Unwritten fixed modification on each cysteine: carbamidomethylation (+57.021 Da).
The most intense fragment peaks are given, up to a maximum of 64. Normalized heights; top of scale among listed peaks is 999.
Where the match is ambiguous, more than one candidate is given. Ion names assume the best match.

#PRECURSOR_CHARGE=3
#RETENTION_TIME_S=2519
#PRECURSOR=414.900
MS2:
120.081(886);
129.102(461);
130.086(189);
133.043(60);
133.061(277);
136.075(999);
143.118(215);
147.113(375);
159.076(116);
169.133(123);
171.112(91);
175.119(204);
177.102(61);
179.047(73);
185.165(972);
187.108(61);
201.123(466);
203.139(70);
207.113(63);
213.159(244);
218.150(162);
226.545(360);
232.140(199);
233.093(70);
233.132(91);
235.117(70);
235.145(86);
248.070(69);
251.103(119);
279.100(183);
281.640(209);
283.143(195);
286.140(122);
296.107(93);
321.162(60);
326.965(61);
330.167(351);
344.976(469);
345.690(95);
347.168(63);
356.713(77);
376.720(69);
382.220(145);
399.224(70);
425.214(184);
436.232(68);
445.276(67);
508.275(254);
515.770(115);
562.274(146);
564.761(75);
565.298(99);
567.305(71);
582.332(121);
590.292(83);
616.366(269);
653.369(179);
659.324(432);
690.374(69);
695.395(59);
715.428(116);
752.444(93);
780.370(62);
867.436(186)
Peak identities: y1 +K 147.113 | y2 +A 218.150 | y4 +NI 445.276 | y5 +H 582.332 | y6 +A 653.369 | y7 +V 752.444 | y7^2+ 376.720 | y9^2+ +YD 515.770 | y10^2+ +V 565.298 | b2 +LV 213.159 | y1-H2O 129.102 | y1-NH3 130.086 | y2-NH3 201.123 | a2 185.165 | internal DVA 286.140 | internal AHNI 436.232 | imm(Y) 136.075
Candidate peptides: {"LVYDVAHNIAK": "high, 99%"}
Theoretical neutral mass: 1241.6768 Da
Share of listed intensity explained: 39%
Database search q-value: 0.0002
Neutral mass: 1241.678 Da

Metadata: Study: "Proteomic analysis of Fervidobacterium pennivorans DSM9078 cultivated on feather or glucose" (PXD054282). The biological source of the sample is Fervidobacterium pennivorans DSM 9078. Recorded for this sample: strain: DSM 9078; genome: CP003260. Protein digestion was performed with trypsin. The instrument in this experiment was Orbitrap Exploris 480.